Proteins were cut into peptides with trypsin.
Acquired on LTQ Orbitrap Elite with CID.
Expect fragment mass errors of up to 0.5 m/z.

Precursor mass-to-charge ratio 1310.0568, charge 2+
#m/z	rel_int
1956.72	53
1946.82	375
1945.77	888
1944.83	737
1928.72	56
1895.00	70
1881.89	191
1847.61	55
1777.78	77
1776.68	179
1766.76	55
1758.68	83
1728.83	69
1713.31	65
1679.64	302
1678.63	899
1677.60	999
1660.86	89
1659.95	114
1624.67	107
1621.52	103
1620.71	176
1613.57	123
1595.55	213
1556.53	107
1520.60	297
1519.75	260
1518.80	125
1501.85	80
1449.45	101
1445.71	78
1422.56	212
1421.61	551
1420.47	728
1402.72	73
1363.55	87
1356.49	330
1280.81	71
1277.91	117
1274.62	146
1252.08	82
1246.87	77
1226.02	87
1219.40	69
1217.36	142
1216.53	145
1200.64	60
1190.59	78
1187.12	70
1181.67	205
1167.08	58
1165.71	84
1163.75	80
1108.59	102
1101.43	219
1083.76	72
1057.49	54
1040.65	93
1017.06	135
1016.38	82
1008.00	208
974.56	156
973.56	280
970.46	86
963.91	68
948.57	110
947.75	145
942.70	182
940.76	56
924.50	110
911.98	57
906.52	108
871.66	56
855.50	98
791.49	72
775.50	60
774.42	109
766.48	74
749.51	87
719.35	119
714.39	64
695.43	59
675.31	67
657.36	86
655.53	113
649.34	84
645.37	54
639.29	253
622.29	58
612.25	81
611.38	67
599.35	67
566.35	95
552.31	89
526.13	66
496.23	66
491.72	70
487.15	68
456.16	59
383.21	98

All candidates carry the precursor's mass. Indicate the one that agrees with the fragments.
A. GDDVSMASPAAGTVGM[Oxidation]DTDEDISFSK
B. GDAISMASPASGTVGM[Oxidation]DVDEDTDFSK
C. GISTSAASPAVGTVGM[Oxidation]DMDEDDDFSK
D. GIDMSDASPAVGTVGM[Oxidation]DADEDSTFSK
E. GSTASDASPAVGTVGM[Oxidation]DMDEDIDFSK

C = GISTSAASPAVGTVGM[Oxidation]DMDEDDDFSK. Ion types: b and y; matched: 3 for A, 2 for B, 20 for C, 4 for D and 6 for E.

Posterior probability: 99%
Fragment assignments:
496.23: y4
611.38: y5
657.36: b8-H2O
675.31: b8
855.50: y7
924.50: b11-H2O or y17++
942.70: b11
970.46: y8
1016.38: y19++
1101.43: y9
1181.67: b14-H2O or y23++
1216.53: y10
1363.55: y11
1420.47: y12
1421.61: y12 M+1
1518.80: b17
1519.75: y13
1520.60: y13 M+1
1620.71: y14
1621.52: y14 M+1
1677.60: y15
1678.63: y15 M+1
1758.68: y16-H2O
1776.68: y16
1777.78: y16 M+1
1847.61: y17
1944.83: y18
1945.77: y18 M+1